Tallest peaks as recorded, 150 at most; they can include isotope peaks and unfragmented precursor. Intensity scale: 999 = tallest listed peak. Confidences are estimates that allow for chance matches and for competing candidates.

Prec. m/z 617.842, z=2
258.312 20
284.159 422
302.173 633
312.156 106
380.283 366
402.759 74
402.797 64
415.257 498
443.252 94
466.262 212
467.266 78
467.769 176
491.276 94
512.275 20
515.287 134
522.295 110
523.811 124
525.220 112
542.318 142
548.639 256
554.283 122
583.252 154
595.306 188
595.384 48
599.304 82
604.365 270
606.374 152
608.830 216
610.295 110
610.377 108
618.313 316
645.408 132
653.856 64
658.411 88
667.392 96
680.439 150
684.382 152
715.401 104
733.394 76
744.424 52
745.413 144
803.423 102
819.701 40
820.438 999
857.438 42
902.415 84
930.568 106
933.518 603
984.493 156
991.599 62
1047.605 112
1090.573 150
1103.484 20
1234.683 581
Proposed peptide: TSLLSELVSTGK
Posterior probability: 0.90
Modifications: none | Molecular formula: C53H95N13O20 | Explained intensity: 49% | From protein: Protein BCH2 (BCH2, P36122) | Precursor neutral mass: 1233.669 Da | Order not fixed by the main ion series: T1-S2, S5-E6, V8-K12
Assignments: y(5) 491.276 | y(6) 604.365 | y(8) 820.438 | y(9) 933.518 | y(10)^2 523.811 | b(3) 302.173 | b(4) 415.257 | b(7) 744.424 | y(7)-H2O 715.401 | y(8)-NH3 803.423 | y(10)-NH3^2 515.287 | b(3)-H2O 284.159 | prec 1234.683 | int. LLSE 443.252

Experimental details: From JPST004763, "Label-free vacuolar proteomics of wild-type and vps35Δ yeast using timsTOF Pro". Species: Saccharomyces cerevisiae. The proteins had been digested by trypsin. Spectra from timsTOF Pro.